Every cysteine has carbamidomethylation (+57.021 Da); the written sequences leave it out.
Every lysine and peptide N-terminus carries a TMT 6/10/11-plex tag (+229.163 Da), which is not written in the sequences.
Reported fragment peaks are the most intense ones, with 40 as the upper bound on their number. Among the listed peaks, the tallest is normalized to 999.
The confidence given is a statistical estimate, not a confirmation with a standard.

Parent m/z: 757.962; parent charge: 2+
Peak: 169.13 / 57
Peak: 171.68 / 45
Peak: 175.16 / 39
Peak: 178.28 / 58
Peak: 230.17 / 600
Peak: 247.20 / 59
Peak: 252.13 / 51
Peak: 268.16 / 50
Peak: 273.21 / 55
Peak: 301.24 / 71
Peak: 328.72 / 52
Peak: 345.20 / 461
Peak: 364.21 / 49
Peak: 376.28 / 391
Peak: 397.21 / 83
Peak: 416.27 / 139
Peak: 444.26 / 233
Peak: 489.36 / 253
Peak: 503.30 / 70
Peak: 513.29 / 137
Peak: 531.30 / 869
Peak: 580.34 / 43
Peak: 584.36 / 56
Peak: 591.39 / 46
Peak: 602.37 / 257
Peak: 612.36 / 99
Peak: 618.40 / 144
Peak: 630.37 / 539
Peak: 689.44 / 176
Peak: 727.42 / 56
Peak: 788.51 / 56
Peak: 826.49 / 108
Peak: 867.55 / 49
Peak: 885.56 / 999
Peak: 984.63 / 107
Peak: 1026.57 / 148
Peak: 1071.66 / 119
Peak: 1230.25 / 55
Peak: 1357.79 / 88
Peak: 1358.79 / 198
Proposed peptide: DVSVPVAEIK (0.99)
Modifications: only the fixed ones; Bonds covered: 9 of 9; Species: Mus musculus; Precursor neutral mass: 1513.909 Da; Order not fixed by the main ion series: none
Peak annotations:
230.17: cleaved tag
268.16: int. PVA
345.20: b1
376.28: y1
397.21: int. PVAE
416.27: a2
444.26: b2
489.36: y2
503.30: a3
513.29: b3-H2O
531.30: b3
602.37: a4
612.36: b4-H2O
618.40: y3
630.37: b4
689.44: y4
727.42: b5
788.51: y5
826.49: b6
867.55: y6-H2O
885.56: y6
984.63: y7
1026.57: b8
1071.66: y8

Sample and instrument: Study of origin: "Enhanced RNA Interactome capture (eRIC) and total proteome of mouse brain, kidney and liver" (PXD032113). The biological source of the sample is Mus musculus. Organ cryosections UV-crosslinked (254 nm) or not, lysed, poly(A) RNPs captured on LNA2.T beads and RNase-eluted; SP3 digestion, TMT10plex labelling, high-pH fractionation; nano-LC C18 on Orbitrap Fusion Lumos, positive DDA. Sample details: strain: C57BL/6J; genotype: wild type. The peptides come from proteins digested with trypsin. Run on Orbitrap Fusion Lumos.